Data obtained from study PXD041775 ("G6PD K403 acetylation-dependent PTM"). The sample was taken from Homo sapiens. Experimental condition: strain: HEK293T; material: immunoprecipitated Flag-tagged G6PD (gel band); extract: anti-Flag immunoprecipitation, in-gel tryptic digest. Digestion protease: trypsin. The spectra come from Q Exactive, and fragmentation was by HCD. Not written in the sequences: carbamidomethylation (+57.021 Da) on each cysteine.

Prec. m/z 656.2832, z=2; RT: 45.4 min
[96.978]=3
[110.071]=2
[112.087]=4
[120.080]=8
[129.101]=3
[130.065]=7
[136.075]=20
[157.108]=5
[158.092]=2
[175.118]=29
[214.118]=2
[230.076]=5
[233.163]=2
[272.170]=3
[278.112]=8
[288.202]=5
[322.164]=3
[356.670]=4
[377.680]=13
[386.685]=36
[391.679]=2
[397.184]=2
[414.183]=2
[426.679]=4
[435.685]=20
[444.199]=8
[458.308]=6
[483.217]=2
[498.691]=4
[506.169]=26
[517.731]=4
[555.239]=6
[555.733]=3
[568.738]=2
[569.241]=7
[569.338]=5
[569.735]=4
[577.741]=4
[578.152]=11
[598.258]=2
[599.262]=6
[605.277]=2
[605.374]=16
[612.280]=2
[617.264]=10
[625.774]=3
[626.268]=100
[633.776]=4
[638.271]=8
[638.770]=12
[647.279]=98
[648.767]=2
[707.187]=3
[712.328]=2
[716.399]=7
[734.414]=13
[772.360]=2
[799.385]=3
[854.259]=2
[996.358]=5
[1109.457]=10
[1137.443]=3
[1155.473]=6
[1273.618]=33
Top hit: GGYFDEFGIIR, carrying a calcium ion in place of two protons (+37.947 Da) at an undetermined site [0.90]
Organism: Homo sapiens | Observed mass: 1310.552 Da
Interpreted peaks: 647.279 precursor-H2O(2+); 175.118 y1; 136.075 Y immonium; 435.685 y7-NH3(2+); 605.374 y5; 734.414 y6; 578.152 b5; 1109.457 a10; 444.199 y7(2+); 278.112 b3; 120.080 F immonium; 716.399 y6-H2O; 458.308 y4; 599.262 y9(2+); 157.108 y1-H2O; 288.202 y2; 112.087 R-NH3 immonium; 517.731 y8(2+); 1137.443 b10; 707.187 b6; 158.092 y1-NH3; 854.259 b7